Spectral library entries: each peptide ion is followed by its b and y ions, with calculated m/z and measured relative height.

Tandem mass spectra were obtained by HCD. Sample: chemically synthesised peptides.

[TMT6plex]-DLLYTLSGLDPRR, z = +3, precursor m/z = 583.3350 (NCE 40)
166.114: I = 10 = y2 2+
175.119: I = 340 = y1
214.640: I = 999 = y3 2+
345.197: I = 170 = b1
357.206: I = 10 = y6 2+
400.722: I = 20 = y7 2+
428.273: I = 310 = y3
458.281: I = 330 = b2
507.788: I = 10 = y9 2+
571.365: I = 549 = b3
702.404: I = 10 = y12 2+
713.405: I = 30 = y6
734.429: I = 300 = b4
800.437: I = 60 = y7
835.476: I = 170 = b5
913.521: I = 20 = y8
948.560: I = 30 = b6
1014.569: I = 20 = y9
1035.592: I = 20 = b7
1092.614: I = 10 = b8
1320.725: I = 40 = b10

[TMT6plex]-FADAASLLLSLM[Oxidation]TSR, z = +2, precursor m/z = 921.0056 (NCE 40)
175.119: I = 310 = y1
262.151: I = 260 = y2
363.199: I = 160 = y3
377.239: I = 460 = b1
448.276: I = 230 = b2
525.305: I = 20 = y9 2+
563.303: I = 999 = b3
634.340: I = 280 = b4
705.377: I = 310 = b5
792.409: I = 529 = b6
905.493: I = 450 = b7
1018.577: I = 350 = b8
1131.661: I = 120 = b9
1218.693: I = 60 = b10
1278.709: I = 20 = y12

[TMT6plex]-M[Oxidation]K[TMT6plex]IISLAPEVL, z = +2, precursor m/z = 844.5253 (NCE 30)
132.102: I = 10 = y1
231.170: I = 80 = y2
360.213: I = 10 = y3
377.206: I = 10 = b1
457.266: I = 470 = y4
524.335: I = 140 = b5 2+
528.303: I = 70 = y5
580.878: I = 370 = b6 2+
616.396: I = 999 = b7 2+
664.922: I = 40 = b8 2+
729.444: I = 639 = b9 2+
734.464: I = 10 = b2
778.978: I = 310 = b10 2+
847.548: I = 30 = b3
960.632: I = 40 = b4
1047.664: I = 40 = b5
1160.748: I = 80 = b6
1231.785: I = 280 = b7
1457.880: I = 10 = b9

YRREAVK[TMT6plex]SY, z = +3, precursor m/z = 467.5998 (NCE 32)
182.081: I = 521 = y1
238.640: I = 174 = b3 2+
269.113: I = 652 = y2
303.161: I = 304 = b4 2+
338.680: I = 87 = b5 2+
388.214: I = 43 = b6 2+
476.273: I = 87 = b3
541.314: I = 565 = y7 2+
605.315: I = 43 = b4
619.364: I = 130 = y8 2+
626.371: I = 999 = y3
725.440: I = 217 = y4
775.421: I = 174 = b6
796.477: I = 348 = y5
925.519: I = 87 = y6